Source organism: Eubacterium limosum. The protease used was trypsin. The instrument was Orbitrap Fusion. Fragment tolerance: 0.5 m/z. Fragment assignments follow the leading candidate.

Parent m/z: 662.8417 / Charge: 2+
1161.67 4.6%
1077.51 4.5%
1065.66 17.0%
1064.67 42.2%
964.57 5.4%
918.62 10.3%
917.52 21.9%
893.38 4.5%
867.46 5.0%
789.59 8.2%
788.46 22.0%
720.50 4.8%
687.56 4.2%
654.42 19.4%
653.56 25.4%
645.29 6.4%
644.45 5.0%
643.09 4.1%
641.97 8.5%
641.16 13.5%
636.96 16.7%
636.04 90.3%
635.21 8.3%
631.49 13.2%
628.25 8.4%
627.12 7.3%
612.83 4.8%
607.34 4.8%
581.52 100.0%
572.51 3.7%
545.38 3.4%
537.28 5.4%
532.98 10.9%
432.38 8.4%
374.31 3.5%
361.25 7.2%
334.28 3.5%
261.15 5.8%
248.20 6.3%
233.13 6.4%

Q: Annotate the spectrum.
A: 248.20: y2, 361.25: y3, 432.38: y4, 545.38: y5, 788.46: y7, 917.52: y8, 1064.67: y9, 532.98: y9++, 581.52: y10++, 261.15: b2, 537.28: b4, 893.38: b7, 964.57: b8, 1077.51: b9, 572.51: y10-H2O++, 233.13: a2, 789.59: y7 isotope, 918.62: y8 isotope, 1065.66: y9 isotope

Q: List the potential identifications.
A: YPFEENIALTK (prob. 99%)

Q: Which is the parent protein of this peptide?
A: Class II fructose-1,6-bisphosphate aldolase (fba, A0ABT5ULD7), residues 108 to 118; number of other genes with the same peptide: 2.